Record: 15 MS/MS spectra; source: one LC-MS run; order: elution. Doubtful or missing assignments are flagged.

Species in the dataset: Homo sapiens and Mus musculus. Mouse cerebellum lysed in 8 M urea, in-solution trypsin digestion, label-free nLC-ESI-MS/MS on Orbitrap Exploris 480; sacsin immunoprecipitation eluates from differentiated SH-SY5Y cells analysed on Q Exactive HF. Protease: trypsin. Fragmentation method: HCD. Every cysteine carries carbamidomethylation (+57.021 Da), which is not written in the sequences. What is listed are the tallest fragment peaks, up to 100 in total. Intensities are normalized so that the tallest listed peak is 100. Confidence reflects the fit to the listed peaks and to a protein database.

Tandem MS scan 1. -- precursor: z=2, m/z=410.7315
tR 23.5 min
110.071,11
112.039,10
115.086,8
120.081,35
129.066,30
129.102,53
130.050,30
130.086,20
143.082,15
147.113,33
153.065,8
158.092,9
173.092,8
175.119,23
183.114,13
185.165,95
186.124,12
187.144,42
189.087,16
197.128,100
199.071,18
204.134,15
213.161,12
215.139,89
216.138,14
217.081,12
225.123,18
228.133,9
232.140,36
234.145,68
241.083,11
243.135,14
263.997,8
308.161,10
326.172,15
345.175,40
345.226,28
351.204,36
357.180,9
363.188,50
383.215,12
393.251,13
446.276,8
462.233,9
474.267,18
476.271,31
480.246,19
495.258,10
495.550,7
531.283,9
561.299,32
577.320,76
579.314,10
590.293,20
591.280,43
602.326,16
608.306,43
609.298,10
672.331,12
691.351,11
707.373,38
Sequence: IVQEFGK
Estimated confidence: confident, 98%
Fragment matches:
120.081: imm. F
129.102: y1-18
130.086: y1-17
147.113: y1
185.165: a2
186.124: y2-18
204.134: y2
213.161: b2
351.204: y3
357.180: VQE internal
462.233: y4-18
480.246: y4
590.293: y5-18
591.280: y5-17
608.306: y5
707.373: y6

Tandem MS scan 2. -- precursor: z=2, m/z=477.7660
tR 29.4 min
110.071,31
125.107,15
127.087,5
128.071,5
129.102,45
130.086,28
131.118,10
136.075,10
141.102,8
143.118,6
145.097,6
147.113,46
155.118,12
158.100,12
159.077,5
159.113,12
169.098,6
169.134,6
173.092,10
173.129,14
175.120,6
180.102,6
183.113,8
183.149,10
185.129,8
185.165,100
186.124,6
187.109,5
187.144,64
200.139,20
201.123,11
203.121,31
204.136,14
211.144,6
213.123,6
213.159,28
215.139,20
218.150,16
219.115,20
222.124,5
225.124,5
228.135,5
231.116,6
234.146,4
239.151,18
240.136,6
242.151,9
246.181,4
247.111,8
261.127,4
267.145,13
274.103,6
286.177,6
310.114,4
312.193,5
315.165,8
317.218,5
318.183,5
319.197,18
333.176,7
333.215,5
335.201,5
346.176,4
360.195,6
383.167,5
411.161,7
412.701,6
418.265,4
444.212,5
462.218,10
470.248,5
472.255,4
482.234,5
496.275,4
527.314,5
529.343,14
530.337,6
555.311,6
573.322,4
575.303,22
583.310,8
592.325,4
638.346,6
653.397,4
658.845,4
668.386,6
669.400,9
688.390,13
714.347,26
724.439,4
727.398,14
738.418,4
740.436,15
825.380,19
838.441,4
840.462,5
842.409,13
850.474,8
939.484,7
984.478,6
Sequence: unknown
Seems to contain ions of: IQMSYSVK (2+), giving y1 147.113, b2 242.151, y2 246.181, y3 333.215, y4 496.275, y5 583.310, y6 714.347, y7 842.409

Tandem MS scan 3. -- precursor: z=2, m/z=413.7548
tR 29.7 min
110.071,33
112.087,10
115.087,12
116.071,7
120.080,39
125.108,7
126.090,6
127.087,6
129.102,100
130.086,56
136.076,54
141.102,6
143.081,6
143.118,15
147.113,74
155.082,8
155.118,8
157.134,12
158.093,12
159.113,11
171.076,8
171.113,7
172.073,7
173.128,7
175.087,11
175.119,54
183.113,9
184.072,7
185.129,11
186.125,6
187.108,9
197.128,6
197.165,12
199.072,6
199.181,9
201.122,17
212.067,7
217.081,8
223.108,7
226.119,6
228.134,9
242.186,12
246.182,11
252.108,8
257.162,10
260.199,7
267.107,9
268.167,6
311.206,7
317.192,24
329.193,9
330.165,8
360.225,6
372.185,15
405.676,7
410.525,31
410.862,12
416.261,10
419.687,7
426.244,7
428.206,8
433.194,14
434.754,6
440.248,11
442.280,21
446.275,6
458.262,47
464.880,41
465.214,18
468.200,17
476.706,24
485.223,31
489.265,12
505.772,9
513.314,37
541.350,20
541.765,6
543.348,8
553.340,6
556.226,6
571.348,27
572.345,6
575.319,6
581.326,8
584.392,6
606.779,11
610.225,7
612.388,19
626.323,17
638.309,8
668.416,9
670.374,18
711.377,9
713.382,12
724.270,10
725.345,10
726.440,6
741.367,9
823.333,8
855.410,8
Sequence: unidentified

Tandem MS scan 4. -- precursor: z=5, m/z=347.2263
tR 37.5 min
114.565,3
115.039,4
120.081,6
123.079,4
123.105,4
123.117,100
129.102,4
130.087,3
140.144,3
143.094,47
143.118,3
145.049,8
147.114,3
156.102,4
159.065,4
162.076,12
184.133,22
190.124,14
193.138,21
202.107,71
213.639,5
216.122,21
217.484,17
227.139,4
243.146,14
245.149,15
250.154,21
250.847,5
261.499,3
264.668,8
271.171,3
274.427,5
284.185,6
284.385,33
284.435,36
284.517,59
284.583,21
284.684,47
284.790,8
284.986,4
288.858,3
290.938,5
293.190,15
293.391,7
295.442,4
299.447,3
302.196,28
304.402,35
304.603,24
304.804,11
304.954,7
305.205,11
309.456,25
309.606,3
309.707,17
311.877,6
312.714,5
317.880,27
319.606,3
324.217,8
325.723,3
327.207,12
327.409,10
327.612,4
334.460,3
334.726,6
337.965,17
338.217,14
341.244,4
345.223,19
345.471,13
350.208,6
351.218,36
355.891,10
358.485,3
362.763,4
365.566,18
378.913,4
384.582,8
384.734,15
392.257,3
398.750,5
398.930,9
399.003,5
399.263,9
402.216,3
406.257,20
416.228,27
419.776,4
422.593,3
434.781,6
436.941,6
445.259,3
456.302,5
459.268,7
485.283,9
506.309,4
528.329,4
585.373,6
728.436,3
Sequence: no confident match

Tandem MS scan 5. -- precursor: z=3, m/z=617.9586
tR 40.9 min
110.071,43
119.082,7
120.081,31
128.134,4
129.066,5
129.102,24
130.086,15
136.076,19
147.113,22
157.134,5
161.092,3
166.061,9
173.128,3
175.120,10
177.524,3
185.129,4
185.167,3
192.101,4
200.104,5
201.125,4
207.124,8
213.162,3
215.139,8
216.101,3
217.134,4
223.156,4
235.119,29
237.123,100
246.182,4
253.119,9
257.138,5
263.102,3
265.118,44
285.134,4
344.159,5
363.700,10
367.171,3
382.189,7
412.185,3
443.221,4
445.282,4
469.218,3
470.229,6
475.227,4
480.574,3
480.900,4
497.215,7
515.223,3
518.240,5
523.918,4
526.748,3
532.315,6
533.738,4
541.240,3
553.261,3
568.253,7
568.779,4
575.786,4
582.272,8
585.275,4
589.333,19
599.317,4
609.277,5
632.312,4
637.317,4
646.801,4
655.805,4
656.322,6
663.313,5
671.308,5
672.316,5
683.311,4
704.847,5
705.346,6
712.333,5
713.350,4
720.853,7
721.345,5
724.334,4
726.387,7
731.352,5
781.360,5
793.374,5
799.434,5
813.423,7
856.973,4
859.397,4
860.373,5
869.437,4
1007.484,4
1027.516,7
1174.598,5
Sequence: no peptide assigned

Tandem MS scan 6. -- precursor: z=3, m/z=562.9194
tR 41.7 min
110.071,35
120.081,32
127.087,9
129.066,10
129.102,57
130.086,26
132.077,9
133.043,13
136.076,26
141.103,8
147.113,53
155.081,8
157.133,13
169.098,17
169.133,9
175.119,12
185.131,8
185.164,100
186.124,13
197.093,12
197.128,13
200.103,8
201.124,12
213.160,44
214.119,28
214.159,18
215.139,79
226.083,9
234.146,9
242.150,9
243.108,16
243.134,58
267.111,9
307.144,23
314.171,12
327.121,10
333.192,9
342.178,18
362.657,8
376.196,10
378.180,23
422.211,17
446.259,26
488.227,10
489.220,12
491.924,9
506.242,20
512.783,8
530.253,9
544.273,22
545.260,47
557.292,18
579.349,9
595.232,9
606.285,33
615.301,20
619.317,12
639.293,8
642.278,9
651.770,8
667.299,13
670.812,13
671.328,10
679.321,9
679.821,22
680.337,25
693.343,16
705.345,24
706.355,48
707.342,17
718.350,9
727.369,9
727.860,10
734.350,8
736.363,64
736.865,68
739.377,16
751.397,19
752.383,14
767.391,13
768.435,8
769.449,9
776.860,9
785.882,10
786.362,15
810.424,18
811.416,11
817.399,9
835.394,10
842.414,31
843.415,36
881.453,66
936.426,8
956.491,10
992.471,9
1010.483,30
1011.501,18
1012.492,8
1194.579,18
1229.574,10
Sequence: no confident match

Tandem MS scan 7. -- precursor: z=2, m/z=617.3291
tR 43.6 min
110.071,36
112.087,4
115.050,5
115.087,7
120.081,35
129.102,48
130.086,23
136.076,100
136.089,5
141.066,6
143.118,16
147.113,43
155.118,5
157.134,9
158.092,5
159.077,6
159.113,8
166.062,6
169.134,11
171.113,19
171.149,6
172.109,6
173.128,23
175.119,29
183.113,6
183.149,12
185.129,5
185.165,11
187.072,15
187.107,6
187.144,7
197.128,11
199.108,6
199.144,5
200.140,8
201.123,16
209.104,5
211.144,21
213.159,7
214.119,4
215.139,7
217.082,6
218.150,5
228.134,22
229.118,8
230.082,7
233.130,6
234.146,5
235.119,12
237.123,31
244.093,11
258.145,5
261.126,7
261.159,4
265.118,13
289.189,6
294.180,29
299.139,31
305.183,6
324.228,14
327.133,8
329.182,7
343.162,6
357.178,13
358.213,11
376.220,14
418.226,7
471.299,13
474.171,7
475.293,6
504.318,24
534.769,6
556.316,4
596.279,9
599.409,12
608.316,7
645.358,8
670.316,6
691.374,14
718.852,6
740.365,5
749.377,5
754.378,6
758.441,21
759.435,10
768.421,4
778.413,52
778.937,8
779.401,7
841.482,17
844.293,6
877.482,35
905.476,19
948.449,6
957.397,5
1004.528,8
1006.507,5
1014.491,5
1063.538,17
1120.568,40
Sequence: no confident match

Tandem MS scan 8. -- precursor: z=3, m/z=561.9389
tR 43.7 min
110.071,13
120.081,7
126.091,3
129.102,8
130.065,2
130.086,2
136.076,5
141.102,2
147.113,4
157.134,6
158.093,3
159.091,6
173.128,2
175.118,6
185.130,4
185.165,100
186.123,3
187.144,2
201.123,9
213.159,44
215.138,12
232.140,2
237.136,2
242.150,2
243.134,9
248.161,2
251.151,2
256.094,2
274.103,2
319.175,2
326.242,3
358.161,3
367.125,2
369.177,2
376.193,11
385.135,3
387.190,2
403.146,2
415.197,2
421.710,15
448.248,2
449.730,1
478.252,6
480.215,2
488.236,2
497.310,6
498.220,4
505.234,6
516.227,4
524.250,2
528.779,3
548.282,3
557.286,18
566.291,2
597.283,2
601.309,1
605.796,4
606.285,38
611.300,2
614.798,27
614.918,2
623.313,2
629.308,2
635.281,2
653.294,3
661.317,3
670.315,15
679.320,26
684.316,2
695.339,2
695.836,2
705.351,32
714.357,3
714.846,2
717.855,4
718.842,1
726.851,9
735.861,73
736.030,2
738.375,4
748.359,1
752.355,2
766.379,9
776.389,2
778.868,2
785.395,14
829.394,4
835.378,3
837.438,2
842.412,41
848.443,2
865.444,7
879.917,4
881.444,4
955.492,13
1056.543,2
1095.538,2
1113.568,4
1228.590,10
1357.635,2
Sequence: unknown

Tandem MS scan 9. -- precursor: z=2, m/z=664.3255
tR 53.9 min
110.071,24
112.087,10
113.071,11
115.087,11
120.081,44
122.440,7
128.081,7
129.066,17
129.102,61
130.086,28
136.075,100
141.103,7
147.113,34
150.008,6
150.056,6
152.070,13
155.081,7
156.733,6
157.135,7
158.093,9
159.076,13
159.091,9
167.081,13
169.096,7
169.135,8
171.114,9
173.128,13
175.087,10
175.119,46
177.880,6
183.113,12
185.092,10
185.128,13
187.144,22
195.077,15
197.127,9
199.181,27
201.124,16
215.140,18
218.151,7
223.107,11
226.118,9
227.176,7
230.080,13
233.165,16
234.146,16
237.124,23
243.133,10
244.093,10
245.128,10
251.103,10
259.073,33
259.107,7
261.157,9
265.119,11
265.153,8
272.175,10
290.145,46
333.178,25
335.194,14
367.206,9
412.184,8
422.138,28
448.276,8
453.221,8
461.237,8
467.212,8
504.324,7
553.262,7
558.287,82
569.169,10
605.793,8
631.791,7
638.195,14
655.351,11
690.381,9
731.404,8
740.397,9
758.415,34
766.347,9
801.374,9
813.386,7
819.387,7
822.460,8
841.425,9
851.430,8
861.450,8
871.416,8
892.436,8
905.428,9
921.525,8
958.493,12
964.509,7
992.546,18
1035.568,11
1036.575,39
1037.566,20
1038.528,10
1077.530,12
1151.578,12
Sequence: no reliable match

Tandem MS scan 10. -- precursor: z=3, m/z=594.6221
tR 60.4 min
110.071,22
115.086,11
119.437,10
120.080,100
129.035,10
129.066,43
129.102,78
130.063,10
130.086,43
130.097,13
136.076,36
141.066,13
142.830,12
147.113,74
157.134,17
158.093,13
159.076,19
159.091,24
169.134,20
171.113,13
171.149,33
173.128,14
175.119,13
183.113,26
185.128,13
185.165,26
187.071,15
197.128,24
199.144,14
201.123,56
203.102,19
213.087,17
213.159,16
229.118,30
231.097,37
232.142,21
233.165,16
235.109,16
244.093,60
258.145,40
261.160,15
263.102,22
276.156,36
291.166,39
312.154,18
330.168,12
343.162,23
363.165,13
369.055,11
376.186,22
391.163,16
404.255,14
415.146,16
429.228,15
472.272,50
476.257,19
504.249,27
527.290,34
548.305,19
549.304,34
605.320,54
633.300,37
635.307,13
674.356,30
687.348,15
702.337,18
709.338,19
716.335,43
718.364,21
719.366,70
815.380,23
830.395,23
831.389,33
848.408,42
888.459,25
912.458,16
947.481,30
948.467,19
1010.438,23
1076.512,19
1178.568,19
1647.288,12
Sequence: unassigned
Seems to contain ions of: GADFLVTEVENGGSLGSK (3+), giving b2 129.066, y1 147.113, b3 244.093, y3 291.166, b4 391.163, b5 504.249, y6 548.305, y8 719.366, y9 848.408, y10 947.481

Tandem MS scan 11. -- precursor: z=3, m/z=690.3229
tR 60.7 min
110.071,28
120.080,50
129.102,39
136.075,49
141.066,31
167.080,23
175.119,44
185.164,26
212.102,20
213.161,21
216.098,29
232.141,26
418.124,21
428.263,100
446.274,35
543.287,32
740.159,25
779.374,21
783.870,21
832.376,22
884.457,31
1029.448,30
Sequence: no reliable match

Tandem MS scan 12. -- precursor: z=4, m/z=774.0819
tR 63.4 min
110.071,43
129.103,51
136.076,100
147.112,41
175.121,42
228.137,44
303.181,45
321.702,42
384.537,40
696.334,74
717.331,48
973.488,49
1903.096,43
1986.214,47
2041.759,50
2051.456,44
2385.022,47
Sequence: no peptide assigned

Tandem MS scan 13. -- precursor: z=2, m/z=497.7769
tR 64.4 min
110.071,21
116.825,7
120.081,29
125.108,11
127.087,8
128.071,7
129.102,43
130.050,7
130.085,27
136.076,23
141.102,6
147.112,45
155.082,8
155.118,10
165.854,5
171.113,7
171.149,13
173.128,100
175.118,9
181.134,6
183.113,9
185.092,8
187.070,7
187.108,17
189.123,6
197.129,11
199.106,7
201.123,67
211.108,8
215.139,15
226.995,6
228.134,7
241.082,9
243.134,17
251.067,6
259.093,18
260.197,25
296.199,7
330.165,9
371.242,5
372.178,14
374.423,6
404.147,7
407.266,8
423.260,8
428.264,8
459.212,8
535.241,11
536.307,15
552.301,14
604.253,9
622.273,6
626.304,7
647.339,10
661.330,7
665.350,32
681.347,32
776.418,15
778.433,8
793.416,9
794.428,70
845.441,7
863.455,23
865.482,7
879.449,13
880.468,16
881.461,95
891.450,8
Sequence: unidentified

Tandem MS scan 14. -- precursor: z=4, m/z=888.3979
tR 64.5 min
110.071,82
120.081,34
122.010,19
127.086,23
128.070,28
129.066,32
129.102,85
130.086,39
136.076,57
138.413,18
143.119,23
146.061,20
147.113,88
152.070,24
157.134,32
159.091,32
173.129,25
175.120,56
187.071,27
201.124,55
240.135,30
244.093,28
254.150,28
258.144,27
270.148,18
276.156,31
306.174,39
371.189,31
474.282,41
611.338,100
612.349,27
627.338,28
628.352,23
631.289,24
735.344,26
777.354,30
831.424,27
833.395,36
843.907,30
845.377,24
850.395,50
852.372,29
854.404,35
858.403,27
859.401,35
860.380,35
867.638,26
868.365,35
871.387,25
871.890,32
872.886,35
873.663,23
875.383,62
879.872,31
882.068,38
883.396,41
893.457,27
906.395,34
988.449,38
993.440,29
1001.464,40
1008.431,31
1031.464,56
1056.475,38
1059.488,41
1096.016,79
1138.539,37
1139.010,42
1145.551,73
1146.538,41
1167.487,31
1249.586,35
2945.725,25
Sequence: none found

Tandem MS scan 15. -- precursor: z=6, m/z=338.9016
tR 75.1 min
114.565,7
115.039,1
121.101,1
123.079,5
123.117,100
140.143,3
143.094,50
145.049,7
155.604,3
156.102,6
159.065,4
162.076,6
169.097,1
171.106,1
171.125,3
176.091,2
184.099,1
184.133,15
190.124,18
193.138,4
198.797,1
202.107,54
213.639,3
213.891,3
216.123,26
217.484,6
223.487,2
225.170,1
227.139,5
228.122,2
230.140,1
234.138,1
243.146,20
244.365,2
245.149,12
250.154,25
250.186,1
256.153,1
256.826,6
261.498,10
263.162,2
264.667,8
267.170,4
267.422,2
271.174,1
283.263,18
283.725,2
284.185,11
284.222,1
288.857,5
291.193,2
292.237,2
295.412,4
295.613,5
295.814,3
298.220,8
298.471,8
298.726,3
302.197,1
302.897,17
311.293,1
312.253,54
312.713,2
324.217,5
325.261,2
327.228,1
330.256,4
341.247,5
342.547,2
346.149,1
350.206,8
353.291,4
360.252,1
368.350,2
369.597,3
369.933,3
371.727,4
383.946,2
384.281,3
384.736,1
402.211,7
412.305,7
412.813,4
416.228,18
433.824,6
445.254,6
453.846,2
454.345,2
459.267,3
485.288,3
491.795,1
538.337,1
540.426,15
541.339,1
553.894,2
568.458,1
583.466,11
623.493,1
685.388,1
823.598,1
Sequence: not identified